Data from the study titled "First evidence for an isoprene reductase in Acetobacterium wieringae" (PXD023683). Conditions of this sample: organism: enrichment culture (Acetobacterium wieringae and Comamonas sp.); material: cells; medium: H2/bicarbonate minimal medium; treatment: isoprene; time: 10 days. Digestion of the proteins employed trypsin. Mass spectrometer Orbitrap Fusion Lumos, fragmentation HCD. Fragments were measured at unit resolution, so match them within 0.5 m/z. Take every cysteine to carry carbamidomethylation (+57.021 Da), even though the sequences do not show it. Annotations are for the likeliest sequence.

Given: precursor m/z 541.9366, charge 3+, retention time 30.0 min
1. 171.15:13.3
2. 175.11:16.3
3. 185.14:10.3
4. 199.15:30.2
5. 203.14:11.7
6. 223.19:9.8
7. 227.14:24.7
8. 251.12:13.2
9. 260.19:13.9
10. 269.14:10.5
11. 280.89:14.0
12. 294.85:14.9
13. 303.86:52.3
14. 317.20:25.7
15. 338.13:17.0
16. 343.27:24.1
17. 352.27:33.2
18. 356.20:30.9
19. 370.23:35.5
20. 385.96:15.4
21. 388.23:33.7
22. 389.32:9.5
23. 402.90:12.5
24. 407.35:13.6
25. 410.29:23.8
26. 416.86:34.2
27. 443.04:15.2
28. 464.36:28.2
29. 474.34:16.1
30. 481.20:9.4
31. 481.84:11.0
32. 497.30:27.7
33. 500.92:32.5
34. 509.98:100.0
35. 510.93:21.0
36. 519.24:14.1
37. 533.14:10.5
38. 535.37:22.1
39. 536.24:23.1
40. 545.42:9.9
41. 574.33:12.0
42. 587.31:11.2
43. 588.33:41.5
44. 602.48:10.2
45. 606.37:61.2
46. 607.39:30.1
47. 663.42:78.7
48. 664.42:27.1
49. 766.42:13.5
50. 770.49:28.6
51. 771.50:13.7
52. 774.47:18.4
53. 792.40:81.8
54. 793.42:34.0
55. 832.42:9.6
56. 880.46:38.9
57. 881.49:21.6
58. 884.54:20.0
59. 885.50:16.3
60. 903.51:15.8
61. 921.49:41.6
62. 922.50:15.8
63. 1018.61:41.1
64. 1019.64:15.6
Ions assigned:
mz,ion
223.19,a2
251.12,b2
260.19,y2
303.86,b5(2+) or y6(2+)
317.20,y3
352.27,b6(2+)
370.23,b3-H2O
388.23,b3
389.32,b3 iso1
416.86,b7(2+)
464.36,y4
481.20,b8(2+)
500.92,b9-H2O(2+) or y10-H2O(2+)
509.98,y10(2+) or b9(2+)
519.24,b4
535.37,y5
545.42,b10(2+)
588.33,y6-H2O or b5-H2O
606.37,y6
607.39,y6 iso1
663.42,y7
664.42,y7 iso1
774.47,y8-H2O
792.40,y8
793.42,y8 iso1
832.42,b7
903.51,y9-H2O
921.49,y9
922.50,y9 iso1
1018.61,y10
1019.64,y10 iso1
Possible identities:
1. HIHMSPEEGAAFGLK: confident, 99%
Precursor error: +0.3 ppm
Explained intensity: 62%
Bonds covered: 12 of 14
Precursor neutral mass: 1622.788 Da